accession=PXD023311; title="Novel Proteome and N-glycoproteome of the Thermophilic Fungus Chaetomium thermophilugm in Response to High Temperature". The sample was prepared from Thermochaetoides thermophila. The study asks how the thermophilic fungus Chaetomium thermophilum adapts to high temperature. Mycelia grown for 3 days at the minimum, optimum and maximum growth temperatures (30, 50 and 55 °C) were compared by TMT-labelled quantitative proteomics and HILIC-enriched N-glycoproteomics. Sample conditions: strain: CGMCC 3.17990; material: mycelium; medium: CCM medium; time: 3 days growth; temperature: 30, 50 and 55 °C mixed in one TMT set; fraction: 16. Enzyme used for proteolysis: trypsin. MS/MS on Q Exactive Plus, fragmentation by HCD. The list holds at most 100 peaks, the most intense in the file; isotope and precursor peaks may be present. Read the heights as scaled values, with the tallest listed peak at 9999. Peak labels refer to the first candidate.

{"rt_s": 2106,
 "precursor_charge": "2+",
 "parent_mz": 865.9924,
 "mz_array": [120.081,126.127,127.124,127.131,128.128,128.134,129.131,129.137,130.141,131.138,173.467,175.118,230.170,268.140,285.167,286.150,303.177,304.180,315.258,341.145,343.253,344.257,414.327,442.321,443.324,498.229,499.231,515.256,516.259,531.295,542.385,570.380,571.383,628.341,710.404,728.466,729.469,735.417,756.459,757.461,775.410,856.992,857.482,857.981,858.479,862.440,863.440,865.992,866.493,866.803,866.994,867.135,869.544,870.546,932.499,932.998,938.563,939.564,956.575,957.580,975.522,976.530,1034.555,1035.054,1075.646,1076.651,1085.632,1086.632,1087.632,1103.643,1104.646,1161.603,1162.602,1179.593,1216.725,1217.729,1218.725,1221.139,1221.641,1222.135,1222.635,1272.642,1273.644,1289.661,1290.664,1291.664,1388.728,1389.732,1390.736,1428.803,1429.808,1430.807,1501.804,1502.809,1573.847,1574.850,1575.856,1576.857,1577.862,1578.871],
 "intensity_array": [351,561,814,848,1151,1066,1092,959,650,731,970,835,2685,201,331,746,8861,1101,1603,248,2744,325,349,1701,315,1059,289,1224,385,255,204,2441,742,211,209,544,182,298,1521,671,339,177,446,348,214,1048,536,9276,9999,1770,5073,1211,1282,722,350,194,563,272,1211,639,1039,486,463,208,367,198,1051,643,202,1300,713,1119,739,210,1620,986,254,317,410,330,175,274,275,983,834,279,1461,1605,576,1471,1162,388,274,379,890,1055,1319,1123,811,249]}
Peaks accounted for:
866.49  prec(2+) M+1
865.99  prec(2+)
303.18  y2
866.99  prec(2+) M+2
343.25  b1
230.17  tag ion
570.38  b3
442.32  b2
1216.73  b8
1389.73  y11 M+1
315.26  a1
756.46  b4
1428.80  b10
1388.73  y11
1103.64  b7
869.54  b5
515.26  y4
956.58  b6
1429.81  b10 M+1
128.13  reporter
1161.60  y9
304.18  y2 M+1
129.13  reporter
128.13  reporter
498.23  y4-17
1085.63  b7-18
862.44  y7
975.52  y8
1217.73  b8 M+1
1289.66  y10
129.14  reporter
127.13  reporter
175.12  y1
1290.66  y10 M+1
127.12  reporter
286.15  y2-17
571.38  b3 M+1
1162.60  y9 M+1
131.14  reporter
870.55  b5 M+1
1104.65  b7 M+1
757.46  b4 M+1
130.14  reporter
1086.63  b7-18 M+1
957.58  b6 M+1
1390.74  y11 M+2
938.56  b6-18
126.13  reporter
728.47  a4
863.44  y7 M+1
976.53  y8 M+1
857.48  prec-17(2+)
1430.81  b10 M+2
516.26  y4 M+1
1075.65  a7
120.08  imm(F)
414.33  a2
857.98  prec-17(2+) M+1
775.41  y6
285.17  y2-18
344.26  b1 M+1
443.32  b2 M+1
499.23  y4-17 M+1
1291.66  y10 M+2
1273.64  y10-17 M+1
1272.64  y10-17
939.56  b6-18 M+1
1218.73  b8 M+2
341.15  internal-PDQ
858.48  prec-17(2+) M+2
628.34  y5
542.39  a3
1087.63  b7-18 M+2
1076.65  a7 M+1
729.47  a4 M+1
856.99  prec-18(2+)
Call: (tmt)-IVQWLSFIPDQR
Assignment confidence: very strong, 99%
Not ruled out: none close
Calculated monoisotopic mass: 1729.9718 Da | Error: -0.9 ppm | Intensity explained: 87% | Cleavages seen: 10 of 11 | Protein: Acetyl-CoA carboxylase-like protein (CTHT_0021690, G0S3L5) | Location: 1843-1854 | Species: Chaetomium thermophilum | Precursor neutral mass: 1729.970 Da | Stretches of unproven order: P9-D10